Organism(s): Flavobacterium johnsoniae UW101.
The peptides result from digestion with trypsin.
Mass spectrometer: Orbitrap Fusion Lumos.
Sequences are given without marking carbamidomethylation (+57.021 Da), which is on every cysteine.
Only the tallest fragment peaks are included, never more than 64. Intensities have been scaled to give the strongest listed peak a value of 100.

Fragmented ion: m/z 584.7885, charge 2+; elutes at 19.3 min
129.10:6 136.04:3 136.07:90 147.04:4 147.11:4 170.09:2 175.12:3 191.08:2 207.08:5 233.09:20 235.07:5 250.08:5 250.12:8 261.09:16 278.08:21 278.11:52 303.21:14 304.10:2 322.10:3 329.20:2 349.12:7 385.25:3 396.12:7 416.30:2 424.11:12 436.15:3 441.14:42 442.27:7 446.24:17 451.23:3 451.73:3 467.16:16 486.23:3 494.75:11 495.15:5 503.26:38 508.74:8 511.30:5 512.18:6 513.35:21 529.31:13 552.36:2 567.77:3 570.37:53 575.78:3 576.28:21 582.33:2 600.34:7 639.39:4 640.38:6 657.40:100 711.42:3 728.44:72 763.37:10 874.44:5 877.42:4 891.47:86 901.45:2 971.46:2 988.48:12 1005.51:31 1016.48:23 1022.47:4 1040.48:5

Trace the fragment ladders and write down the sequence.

At charge 2+, a precursor m/z of 584.7885 gives a neutral mass of 1167.562 Da.

With water plus a proton (19.018) as the starting point, the y ladder from the C-terminus reads:
y1 147.11: +128.09 = K
y2 303.21: +156.10 = R
y3 416.30: +113.09 = L/I
y4 513.35: +97.05 = P
y5 570.37: +57.02 = G
y6 657.40: +87.03 = S
y7 728.44: +71.04 = A
y8 891.47: +163.03 = M(+31.99)
y9 1005.51: +114.04 = N
Spacing between the final y ion and MH+: 163.06 = Y

With a proton (1.007) as the starting point, the b ladder from the N-terminus reads:
b2 278.11: +277.10 = a gap, perhaps N + Y
b3 441.14: +163.03 = M(+31.99)
b4 512.18: +71.04 = A
b(n) 1022.47: +510.29 = an unresolved gap
Going from the last b ion to the whole peptide (MH+ minus water): 128.09 = K

The spectrum is assigned to YNM(diox)ASGPIRK, calculated mass 1167.571 Da. These steps cannot tell L from I.

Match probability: 0.90
Ions assigned: 129.10 = y1-H2O+; 136.07 = imm Y; 147.11 = y1+; 207.08 = M(diox)A-CO internal; 235.07 = M(diox)A internal; 250.08 = NM(diox)-CO internal; 250.12 = a2+; 261.09 = b2-NH3+; 278.08 = NM(diox) internal; 278.11 = b2+; 303.21 = y2+; 304.10 = M(diox)AS-H2O internal; 322.10 = M(diox)AS internal; 329.20 = y6++; 349.12 = NM(diox)A internal; 416.30 = y3+; 424.11 = b3-NH3+; 436.15 = NM(diox)AS internal; 441.14 = b3+; 446.24 = y8++; 494.75 = y9-NH3++; 495.15 = b4-NH3+; 503.26 = y9++; 512.18 = b4+; 513.35 = y4+; 570.37 = y5+; 575.78 = parent-H2O++; 576.28 = parent-NH3++; 639.39 = y6-H2O+; 640.38 = y6-NH3+; 657.40 = y6+; 711.42 = y7-NH3+; 728.44 = y7+; 874.44 = y8-NH3+; 891.47 = y8+; 988.48 = y9-NH3+; 1005.51 = y9+; 1022.47 = b9+